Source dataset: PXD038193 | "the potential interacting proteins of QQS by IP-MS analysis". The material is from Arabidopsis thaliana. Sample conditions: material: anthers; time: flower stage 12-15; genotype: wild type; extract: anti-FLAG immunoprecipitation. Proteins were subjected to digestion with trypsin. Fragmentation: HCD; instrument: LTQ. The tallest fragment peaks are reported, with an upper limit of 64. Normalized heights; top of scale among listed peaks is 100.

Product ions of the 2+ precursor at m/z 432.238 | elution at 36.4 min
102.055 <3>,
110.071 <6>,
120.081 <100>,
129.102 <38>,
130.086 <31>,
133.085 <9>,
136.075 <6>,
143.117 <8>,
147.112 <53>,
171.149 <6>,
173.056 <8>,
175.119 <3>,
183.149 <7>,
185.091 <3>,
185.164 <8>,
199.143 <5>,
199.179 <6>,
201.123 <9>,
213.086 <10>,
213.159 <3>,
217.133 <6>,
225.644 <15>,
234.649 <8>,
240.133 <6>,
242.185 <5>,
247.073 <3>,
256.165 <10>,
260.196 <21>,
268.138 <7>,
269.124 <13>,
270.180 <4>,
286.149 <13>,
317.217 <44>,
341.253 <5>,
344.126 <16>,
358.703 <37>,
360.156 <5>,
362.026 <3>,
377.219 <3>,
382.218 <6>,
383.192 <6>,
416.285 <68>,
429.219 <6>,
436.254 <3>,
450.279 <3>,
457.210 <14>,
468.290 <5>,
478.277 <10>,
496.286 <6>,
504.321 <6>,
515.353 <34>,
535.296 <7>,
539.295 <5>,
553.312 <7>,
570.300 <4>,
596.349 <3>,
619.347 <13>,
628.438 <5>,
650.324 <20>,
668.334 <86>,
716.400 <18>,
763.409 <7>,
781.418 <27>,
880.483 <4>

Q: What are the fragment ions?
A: 147.112 = y1 +K, 260.196 = y2 +I, 504.321 = y4 +MI, 619.347 = y5 +D, 716.400 = y6 +P, 358.703 = y6²⁺, 360.156 = b3 +FPD, 129.102 = y1-H2O, 130.086 = y1-NH3, 242.185 = y2-H2O, 217.133 = a2, 344.126 = PDM internal, 457.210 = PDMI internal, 120.081 = imm(F)

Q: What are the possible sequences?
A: FPDMIIK (0.99)
Further peaks fit a co-eluting peptide: ERPIGDLVVGLK (3+, m/z 432.59): 286.149 = b2, 317.217 = y3, 416.285 = y4, 496.286 = b4, 515.353 = y5, 553.312 = b5, 628.438 = y6, 668.334 = b6, 781.418 = b7, 880.483 = b8